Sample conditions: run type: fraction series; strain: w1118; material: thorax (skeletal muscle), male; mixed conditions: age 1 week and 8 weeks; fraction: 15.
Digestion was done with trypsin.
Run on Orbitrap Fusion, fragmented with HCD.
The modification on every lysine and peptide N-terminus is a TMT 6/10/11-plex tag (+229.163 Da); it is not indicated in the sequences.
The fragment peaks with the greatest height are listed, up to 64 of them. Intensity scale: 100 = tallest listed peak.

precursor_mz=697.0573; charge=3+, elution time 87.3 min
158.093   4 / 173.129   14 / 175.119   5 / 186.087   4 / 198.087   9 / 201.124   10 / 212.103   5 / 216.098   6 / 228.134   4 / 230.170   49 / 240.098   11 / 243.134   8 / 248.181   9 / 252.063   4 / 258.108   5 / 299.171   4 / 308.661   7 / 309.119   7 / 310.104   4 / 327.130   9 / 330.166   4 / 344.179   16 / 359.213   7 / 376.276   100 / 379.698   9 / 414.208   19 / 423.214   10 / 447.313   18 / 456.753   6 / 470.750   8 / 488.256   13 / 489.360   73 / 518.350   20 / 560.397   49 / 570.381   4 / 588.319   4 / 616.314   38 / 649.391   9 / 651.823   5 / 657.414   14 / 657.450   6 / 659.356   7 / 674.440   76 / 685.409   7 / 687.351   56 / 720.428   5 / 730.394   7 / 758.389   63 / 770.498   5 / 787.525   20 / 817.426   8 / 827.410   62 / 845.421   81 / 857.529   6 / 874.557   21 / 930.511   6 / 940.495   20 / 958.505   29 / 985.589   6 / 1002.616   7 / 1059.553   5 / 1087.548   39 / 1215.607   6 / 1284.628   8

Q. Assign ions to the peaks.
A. {"y1 +K": 376.276, "y2 +L": 489.360, "y3 +A": 560.397, "y4 +N": 674.440, "y5 +L": 787.525, "y6 +S": 874.557, "y7 +Q": 1002.616, "b1 +E": 359.213, "b2 +E": 488.256, "b3 +Q": 616.314, "b4 +A": 687.351, "b5 +A": 758.389, "b6 +S": 845.421, "b7 +L": 958.505, "b8 +E": 1087.548, "b9 +Q": 1215.607, "y4-NH3": 657.414, "y5-NH3": 770.498, "y6-NH3": 857.529, "y7-NH3": 985.589, "b6-H2O": 827.410, "b7-H2O": 940.495, "b10-H2O": 1284.628, "a3": 588.319, "a4": 659.356, "a5": 730.394, "a6": 817.426, "a7": 930.511, "a8": 1059.553, "internal NA-CO": 158.093, "internal SL-CO": 173.129, "internal NA": 186.087, "internal QS-H2O": 198.087, "internal SL": 201.124, "internal QS": 216.098, "internal LN": 228.134, "internal EQ-H2O": 240.098, "internal LE": 243.134, "internal EQ": 258.108, "internal LNA": 299.171, "internal SLE": 330.166, "tag ion": 230.170}

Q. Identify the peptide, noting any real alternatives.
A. EEQAASLEQSLNALK 0.99